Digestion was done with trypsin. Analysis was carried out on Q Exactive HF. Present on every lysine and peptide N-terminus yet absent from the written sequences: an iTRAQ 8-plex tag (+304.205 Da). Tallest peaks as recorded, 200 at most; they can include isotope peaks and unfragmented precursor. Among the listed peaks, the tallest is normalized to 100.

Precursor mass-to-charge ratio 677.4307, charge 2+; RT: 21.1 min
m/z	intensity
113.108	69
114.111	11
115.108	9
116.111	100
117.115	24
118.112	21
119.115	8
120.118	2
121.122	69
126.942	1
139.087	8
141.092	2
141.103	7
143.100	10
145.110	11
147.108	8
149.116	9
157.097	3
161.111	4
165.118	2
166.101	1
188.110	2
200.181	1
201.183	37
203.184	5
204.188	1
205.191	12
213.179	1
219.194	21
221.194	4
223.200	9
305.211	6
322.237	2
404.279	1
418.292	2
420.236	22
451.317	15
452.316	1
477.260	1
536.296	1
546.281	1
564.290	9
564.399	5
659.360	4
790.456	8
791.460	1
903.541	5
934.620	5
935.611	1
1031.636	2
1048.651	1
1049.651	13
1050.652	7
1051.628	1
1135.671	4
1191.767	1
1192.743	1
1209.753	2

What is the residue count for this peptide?
The peptide has 7 residues.

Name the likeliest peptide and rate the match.
DGSILLK (95%)

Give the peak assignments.
451.317 = y1; 564.399 = y2; 934.620 = y6; 420.236 = b1; 477.260 = b2; 564.290 = b3; 790.456 = b5; 903.541 = b6; 546.281 = b3-H2O; 659.360 = b4-H2O; 536.296 = a3; 305.211 = cleaved tag; 113.108 = reporter ion; 114.111 = reporter ion; 115.108 = reporter ion; 116.111 = reporter ion; 117.115 = reporter ion; 118.112 = reporter ion; 119.115 = reporter ion; 120.118 = reporter ion; 121.122 = reporter ion; 452.316 = y1 isotope; 791.460 = b5 isotope